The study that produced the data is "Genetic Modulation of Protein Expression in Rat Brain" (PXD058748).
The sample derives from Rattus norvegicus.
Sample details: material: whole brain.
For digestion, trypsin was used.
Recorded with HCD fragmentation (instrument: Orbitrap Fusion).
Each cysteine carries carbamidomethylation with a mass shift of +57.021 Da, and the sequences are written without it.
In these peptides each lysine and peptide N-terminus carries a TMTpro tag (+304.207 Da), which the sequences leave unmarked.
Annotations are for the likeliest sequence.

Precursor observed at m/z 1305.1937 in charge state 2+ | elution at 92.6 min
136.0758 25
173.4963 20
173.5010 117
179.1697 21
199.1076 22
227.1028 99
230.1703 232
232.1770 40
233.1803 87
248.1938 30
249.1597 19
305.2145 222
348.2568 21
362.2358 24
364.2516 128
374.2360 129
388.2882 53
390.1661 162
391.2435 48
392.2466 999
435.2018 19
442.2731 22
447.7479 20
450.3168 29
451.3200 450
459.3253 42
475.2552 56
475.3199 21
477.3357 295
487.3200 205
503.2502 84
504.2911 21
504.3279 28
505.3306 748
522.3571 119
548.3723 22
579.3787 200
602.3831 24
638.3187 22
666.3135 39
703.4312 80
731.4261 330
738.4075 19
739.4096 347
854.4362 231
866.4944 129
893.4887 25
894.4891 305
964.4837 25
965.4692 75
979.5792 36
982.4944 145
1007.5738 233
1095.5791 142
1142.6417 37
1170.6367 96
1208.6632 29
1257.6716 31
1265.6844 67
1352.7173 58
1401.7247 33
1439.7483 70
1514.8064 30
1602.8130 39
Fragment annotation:
451.32 y1
522.36 y2
579.38 y3
739.41 y4
854.44 y5
982.49 y6
1095.58 y7
1208.66 y8
1265.68 y9
1352.72 y10
1439.75 y11
1602.81 y12
392.25 b1
505.33 b2
602.38 b3
731.43 b4
894.49 b5
1007.57 b6
1170.64 b7
1257.67 b8
1401.72 b10
1514.81 b11
964.48 y6-H2O
965.47 y6-NH3
487.32 b2-H2O
364.25 a1
477.34 a2
703.43 a4
866.49 a5
979.58 a6
1142.64 a7
199.11 internal PE-CO
227.10 internal PE
390.17 internal PEY
503.25 internal LPEY
666.31 internal PEYLY
136.08 Imm-Y
305.21 cleaved tag
Leading candidate: SLPEYLYSSGLLQDCGAK
Confidence in the match: very high, 99%
Could also be: -
PTMs: only the fixed ones | Calculated mass: 2608.3704 Da | Mass error: +0.9 ppm | Bond coverage: 17 of 17 | Protein match: Acyl-coenzyme A thioesterase MBLAC2 (Mblac2, D4A249) | Position in protein: 52-69 | Organism: Rattus norvegicus | Observed mass: 2608.373 Da | Residues whose order the peaks leave open: none